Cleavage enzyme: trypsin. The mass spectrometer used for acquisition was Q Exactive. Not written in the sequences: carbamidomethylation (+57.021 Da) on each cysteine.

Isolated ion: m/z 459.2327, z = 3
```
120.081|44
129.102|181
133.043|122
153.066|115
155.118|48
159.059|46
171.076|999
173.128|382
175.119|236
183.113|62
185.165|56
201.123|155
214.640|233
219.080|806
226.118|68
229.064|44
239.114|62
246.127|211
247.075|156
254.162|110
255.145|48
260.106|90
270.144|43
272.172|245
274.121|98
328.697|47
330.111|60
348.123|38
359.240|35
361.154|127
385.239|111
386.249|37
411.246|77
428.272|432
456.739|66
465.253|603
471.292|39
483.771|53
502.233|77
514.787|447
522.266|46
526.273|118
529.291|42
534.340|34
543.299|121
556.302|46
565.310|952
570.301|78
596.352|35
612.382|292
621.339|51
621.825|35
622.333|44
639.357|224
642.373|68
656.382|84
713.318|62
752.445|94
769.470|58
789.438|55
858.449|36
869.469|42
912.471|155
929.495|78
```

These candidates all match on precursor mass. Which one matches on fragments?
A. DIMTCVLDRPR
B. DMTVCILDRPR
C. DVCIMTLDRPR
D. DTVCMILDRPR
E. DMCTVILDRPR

B

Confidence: 99%
Fragment ions:
mz,ion
133.04,Imm-C(cam)
173.13,int TV-CO
175.12,y1
183.11,int TV-H2O
201.12,int TV
214.64,y3++
219.08,a2
229.06,b2-H2O
246.13,int CI-CO
247.08,b2
254.16,y2-H2O
255.15,y2-NH3
260.11,int VC
272.17,y2
274.12,int CI
328.70,y5++
330.11,b3-H2O
348.12,b3
361.15,int TVC
385.24,y6++
411.25,y3-NH3
428.27,y3
456.74,y7-NH3++
465.25,y7++
502.23,int CILD
514.79,y8++
526.27,y4-NH3
543.30,y4
556.30,y9-H2O++
565.31,y9++
621.83,y10-H2O++
622.33,y10-H2O++ 13C
639.36,y5-NH3
656.38,y5
752.45,y6-NH3
769.47,y6
912.47,y7-NH3
929.50,y7